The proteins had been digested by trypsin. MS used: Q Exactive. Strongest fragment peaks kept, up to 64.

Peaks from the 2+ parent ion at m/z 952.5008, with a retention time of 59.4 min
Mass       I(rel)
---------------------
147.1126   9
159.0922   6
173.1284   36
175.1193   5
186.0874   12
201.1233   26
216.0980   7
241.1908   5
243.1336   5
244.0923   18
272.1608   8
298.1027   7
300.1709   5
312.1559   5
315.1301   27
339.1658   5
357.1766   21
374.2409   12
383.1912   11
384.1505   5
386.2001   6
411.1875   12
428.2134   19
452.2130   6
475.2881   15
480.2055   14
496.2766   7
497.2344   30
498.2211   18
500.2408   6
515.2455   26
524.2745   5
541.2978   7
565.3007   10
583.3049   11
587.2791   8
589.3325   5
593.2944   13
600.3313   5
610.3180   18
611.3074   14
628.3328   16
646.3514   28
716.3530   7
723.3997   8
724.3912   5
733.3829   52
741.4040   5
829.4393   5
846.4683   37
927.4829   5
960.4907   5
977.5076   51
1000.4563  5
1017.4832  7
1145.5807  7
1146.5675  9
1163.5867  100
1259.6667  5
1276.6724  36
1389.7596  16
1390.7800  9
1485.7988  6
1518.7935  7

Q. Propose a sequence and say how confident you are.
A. SIANELIWMLSGNTNIK, 99%

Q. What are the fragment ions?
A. y1 at 147.1126, y3 at 374.2409, y4 at 475.2881, y5 at 589.3325, y6 at 646.3514, y7 at 733.3829, y8 at 846.4683, y9 at 977.5076, y10 at 1163.5867, y11 at 1276.6724, y12 at 1389.7596, y13 at 1518.7935, b2 at 201.1233, b3 at 272.1608, b4 at 386.2001, b5 at 515.2455, b6 at 628.3328, b7 at 741.4040, b8 at 927.4829, y7-NH3 at 716.3530, y8-NH3 at 829.4393, y9-NH3 at 960.4907, y10-H2O at 1145.5807, y10-NH3 at 1146.5675, b5-H2O at 497.2344, b5-NH3 at 498.2211, b6-H2O at 610.3180, b6-NH3 at 611.3074, b7-H2O at 723.3997, b7-NH3 at 724.3912, a2 at 173.1284, a6 at 600.3313, AN internal at 186.0874, NT internal at 216.0980, EL internal at 243.1336, NE internal at 244.0923, IW internal at 300.1709, ANE internal at 315.1301, NEL-H2O internal at 339.1658, NEL internal at 357.1766, IANE internal at 428.2134, immonium W at 159.0922

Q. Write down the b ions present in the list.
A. b2, b3, b4, b5, b6, b7 and b8.

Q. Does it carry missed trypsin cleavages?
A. No, none.

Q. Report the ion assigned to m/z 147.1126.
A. The ion y1 gives the peak at m/z 147.1126; it corresponds to the last residue (K), charge 1+.

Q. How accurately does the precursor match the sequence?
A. Computed m/z 952.5009, giving -0.2 ppm error.